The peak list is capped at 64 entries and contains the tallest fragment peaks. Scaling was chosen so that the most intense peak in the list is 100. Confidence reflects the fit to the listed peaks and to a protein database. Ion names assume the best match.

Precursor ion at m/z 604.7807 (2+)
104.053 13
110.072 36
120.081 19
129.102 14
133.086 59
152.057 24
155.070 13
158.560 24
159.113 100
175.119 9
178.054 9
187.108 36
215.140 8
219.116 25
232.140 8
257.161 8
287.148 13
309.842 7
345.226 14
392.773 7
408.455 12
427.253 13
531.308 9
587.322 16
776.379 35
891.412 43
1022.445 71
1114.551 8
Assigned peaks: {"175.119": "y1 +R", "232.140": "y2 +G", "345.226": "y3 +L", "531.308": "y4 +W", "776.379": "y6 +NM", "891.412": "y7 +D", "1022.445": "y8 +M", "187.108": "b2 +SV", "159.113": "a2", "104.053": "imm M"}
Peptide call: SVMDNMWLGR (confidence 99%)
Calculated mass: 1207.5478 Da
Mass error: -0.8 ppm
Bond coverage: 7 of 9
Protein's organism: Escherichia coli
Order not fixed by the main ion series: S1-V2, N5-M6

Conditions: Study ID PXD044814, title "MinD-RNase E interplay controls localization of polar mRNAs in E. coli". Organism: Escherichia coli. Digestion of the proteins employed trypsin. The instrument was Q Exactive Plus. The peak lists were processed by MaxQuant, which moves fragments of known charge to their 1+ m/z.